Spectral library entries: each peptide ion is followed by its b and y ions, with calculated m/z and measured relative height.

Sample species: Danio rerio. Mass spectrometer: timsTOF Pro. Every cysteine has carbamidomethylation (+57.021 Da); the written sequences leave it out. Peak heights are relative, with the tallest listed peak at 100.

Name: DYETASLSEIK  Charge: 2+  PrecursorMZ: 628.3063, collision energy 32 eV
260.197 100 = y2 | 279.098 58 = b2 |
389.239 54 = y3 | 408.140 52 = b3 |
476.271 75 = y4 | 509.188 29 = b4 |
580.225 14 = b5 | 589.356 81 = y5 |
667.257 29 = b6 | 676.388 56 = y6 |
747.425 65 = y7 | 848.472 54 = y8 |
867.373 22 = b8 | 977.515 95 = y9

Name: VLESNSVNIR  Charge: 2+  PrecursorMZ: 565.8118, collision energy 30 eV
213.160 17 = b2 | 288.203 26 = y2 |
342.202 22 = b3 | 402.246 59 = y3 |
429.234 30 = b4 | 501.314 64 = y4 |
543.277 14 = b5 | 588.346 65 = y5 |
630.309 39 = b6 | 702.389 37 = y6 |
789.421 100 = y7 | 843.421 4 = b8 |
918.464 61 = y8 | 1031.548 5 = y9

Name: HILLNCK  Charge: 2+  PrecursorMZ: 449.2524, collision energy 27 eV
251.150 19 = b2 | 307.143 54 = y2 |
364.234 37 = b3 | 421.186 100 = y3 |
534.270 30 = y4 | 591.361 13 = b5 |
647.354 52 = y5 | 760.439 70 = y6

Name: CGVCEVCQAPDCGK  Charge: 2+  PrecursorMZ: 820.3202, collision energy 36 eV
317.128 5 = b3 | 364.165 21 = y3 |
477.158 39 = b4 | 479.192 8 = y4 |
576.245 100 = y5 | 606.201 40 = b5 |
647.282 79 = y6 | 705.269 37 = b6 |
775.340 6 = y7 | 865.300 32 = b7 |
935.371 21 = y8 | 993.359 7 = b8 |
1034.439 12 = y9 | 1064.396 25 = b9 |
1163.482 12 = y10 | 1276.475 5 = b11 |
1323.513 5 = y11 | 1436.506 12 = b12

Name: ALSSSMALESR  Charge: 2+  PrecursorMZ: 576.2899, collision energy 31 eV
262.151 11 = y2 | 272.160 30 = b3 |
391.194 59 = y3 | 446.225 22 = b5 |
504.278 100 = y4 | 575.315 67 = y5 |
706.355 51 = y6 | 793.387 28 = y7 |
880.419 30 = y8 | 890.429 5 = b9 |
967.451 35 = y9 | 977.461 9 = b10 |
1080.535 11 = y10

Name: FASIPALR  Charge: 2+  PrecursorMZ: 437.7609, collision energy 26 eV
219.113 8 = b2 | 288.203 5 = y2 |
306.145 21 = b3 | 359.240 11 = y3 |
456.293 100 = y4 | 516.282 4 = b5 |
569.377 17 = y5 | 656.409 31 = y6 |
727.446 22 = y7

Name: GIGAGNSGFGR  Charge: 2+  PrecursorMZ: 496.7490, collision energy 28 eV
232.140 25 = y2 | 379.209 32 = y3 |
436.230 100 = y4 | 523.262 42 = y5 |
557.268 11 = b7 | 637.305 28 = y6 |
694.327 54 = y7 | 765.364 32 = y8 |
822.385 87 = y9

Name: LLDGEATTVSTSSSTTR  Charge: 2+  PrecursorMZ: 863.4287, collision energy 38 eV
227.175 100 = b2 | 342.202 81 = b3 |
464.246 51 = y4 | 551.278 82 = y5 |
638.310 61 = y6 | 700.351 37 = b7 |
739.358 66 = y7 | 826.390 55 = y8 |
900.467 58 = b9 | 925.458 66 = y9 |
1026.506 27 = y10 | 1127.554 11 = y11

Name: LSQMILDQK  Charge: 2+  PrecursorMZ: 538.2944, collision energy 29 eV
329.182 57 = b3 | 390.198 17 = y3 |
460.222 32 = b4 | 503.282 94 = y4 |
573.307 50 = b5 | 616.366 76 = y5 |
747.407 100 = y6 | 875.466 43 = y7 |
962.498 99 = y8

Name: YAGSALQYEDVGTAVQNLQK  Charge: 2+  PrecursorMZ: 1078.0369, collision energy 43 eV
275.171 93 = y2 | 379.161 80 = b4 |
388.255 83 = y3 | 450.198 38 = b5 |
502.298 59 = y4 | 563.282 98 = b6 |
630.357 55 = y5 | 691.341 56 = b7 |
729.425 15 = y6 | 800.462 16 = y7 |
854.404 15 = b8 | 901.510 11 = y8 |
958.532 100 = y9 | 983.447 24 = b9 |
1057.600 28 = y10 | 1098.474 11 = b10 |
1172.627 30 = y11 | 1197.542 11 = b11 |
1301.670 27 = y12

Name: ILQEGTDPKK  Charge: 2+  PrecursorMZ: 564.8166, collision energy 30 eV
227.175 22 = b2 | 275.208 37 = y2 |
355.234 42 = b3 | 372.261 100 = y3 |
484.277 41 = b4 | 487.287 13 = y4 |
541.298 13 = b5 | 588.335 12 = y5 |
645.357 68 = y6 | 757.373 11 = b7 |
774.399 42 = y7 | 902.458 21 = y8 |
982.520 6 = b9 | 1015.542 21 = y9